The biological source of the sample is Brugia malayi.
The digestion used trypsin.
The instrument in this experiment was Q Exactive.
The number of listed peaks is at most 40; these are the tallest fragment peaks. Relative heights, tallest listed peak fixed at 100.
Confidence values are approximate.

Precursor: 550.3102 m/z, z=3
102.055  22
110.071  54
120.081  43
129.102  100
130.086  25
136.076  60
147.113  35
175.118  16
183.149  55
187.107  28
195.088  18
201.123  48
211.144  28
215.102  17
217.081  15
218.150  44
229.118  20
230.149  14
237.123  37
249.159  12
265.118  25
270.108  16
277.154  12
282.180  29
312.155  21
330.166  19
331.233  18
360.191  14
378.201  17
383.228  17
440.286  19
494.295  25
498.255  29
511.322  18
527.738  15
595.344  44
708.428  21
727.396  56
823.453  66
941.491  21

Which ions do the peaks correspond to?
m/z 147.11: y1
m/z 218.15: y2
m/z 331.23: y3
m/z 494.30: y4
m/z 595.34: y5
m/z 708.43: y6
m/z 823.45: y7
m/z 230.15: b2
m/z 440.29: b4
m/z 511.32: b5
m/z 727.40: b7
m/z 941.49: b9
m/z 129.10: y1-18
m/z 130.09: y1-17
m/z 201.12: y2-17
m/z 183.15: internal PI-28
m/z 187.11: internal DV-28
m/z 211.14: internal PI
m/z 215.10: internal DV
m/z 217.08: internal TD
m/z 229.12: internal DL
m/z 237.12: internal TY-28
m/z 249.16: internal YL-28
m/z 265.12: internal TY
m/z 277.15: internal YL
m/z 282.18: internal PIA
m/z 312.16: internal DLT-18
m/z 330.17: internal DLT
m/z 360.19: internal LTY-18
m/z 378.20: internal LTY
m/z 383.23: internal TPIA
m/z 498.26: internal PIATD
m/z 136.08: imm. Y

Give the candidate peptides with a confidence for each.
{"KTPIATDVDLTYLAK": 0.99}

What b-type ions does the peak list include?
b2, b4, b5, b7 and b9.

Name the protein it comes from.
vesicle-fusing ATPase (Bm1994, A0A0J9XXY9), residues 669 to 683.

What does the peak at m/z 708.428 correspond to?
Assignment for m/z 708.428: y6, i.e. the last 6 residues (LTYLAK), charge 1+.